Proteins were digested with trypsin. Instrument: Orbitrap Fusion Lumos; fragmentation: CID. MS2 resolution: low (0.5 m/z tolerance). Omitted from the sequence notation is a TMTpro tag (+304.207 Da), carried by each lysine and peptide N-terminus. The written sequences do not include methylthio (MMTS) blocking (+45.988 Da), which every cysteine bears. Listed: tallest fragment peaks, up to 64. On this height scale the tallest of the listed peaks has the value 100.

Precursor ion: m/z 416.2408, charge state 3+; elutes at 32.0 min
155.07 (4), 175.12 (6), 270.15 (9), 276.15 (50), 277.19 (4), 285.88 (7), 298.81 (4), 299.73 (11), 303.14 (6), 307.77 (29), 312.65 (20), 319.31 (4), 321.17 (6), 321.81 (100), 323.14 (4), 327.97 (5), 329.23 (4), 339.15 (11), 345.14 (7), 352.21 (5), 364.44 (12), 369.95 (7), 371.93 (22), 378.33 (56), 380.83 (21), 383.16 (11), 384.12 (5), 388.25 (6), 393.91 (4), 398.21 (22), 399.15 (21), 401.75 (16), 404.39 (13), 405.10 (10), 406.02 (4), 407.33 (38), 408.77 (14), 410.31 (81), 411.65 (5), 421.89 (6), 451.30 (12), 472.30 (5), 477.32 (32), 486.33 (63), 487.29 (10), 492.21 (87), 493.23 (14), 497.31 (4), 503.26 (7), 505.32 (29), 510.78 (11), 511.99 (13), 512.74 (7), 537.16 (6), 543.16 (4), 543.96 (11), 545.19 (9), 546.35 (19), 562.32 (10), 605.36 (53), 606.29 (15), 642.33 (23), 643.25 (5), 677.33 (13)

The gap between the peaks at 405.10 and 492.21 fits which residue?
The observed gap, 87.11, agrees with the residue mass of serine (S), 87.03.

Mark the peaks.
175.12 [y1] | 276.15 [y2] | 405.10 [y3] | 492.21 [y4] | 605.36 [y5] | 303.14 [y5 2+] | 371.93 [y6 2+] | 404.39 [b1] | 505.32 [b2] | 642.33 [b3] | 321.81 [b3 2+] | 378.33 [b4 2+] | 421.89 [b5 2+] | 486.33 [b6 2+] | 477.32 [a2] | 410.31 [precursor-H2O 3+] | 493.23 [y4 isotope] | 606.29 [y5 isotope] | 643.25 [b3 isotope]

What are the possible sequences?
VTHLSETR, very high